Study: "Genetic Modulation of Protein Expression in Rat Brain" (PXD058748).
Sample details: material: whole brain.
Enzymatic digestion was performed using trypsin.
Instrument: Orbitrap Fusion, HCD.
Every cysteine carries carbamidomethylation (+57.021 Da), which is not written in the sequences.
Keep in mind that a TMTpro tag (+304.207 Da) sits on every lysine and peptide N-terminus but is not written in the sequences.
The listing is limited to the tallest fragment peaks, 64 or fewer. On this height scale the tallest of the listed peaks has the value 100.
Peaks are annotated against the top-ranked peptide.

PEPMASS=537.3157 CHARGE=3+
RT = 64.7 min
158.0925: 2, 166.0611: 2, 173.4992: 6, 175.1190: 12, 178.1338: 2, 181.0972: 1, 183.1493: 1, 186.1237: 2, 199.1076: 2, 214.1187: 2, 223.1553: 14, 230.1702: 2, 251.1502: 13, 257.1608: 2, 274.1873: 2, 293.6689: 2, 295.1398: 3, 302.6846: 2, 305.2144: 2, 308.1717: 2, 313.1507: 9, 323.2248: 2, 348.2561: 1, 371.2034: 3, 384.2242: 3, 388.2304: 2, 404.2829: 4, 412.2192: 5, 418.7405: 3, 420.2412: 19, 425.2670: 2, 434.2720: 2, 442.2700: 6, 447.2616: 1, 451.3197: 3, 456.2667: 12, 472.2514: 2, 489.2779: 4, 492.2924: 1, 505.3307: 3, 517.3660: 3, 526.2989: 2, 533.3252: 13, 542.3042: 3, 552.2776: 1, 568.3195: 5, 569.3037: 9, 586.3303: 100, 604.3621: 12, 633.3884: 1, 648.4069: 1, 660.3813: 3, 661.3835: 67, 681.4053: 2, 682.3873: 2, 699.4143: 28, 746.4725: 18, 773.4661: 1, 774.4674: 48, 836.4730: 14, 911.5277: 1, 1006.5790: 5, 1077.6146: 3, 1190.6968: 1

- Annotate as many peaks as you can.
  {"175.12": "y1", "274.19": "y2", "388.23": "y3", "489.28": "y4", "586.33": "y5", "293.67": "y5^2", "699.41": "y6", "836.47": "y7", "418.74": "y7^2", "1006.58": "y9", "1077.61": "y10", "1190.70": "y11", "420.24": "b1", "533.33": "b2", "604.36": "b3", "661.38": "b4", "774.47": "b5", "911.53": "b6", "456.27": "b6^2", "158.09": "y1-NH3", "257.16": "y2-NH3", "371.20": "y3-NH3", "472.25": "y4-NH3", "568.32": "y5-H2O", "569.30": "y5-NH3", "681.41": "y6-H2O", "682.39": "y6-NH3", "447.26": "b6-H2O^2", "505.33": "a2", "633.39": "a4", "746.47": "a5", "181.10": "int PT-H2O", "186.12": "int NV-CO", "199.11": "int PT", "214.12": "int NV", "223.16": "int IH-CO", "251.15": "int IH", "295.14": "int PTN-H2O", "308.17": "int GIH", "313.15": "int PTN", "412.22": "int PTNV", "305.21": "tag ion"}

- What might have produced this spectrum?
  DIAGIHLPTNVR (very strong)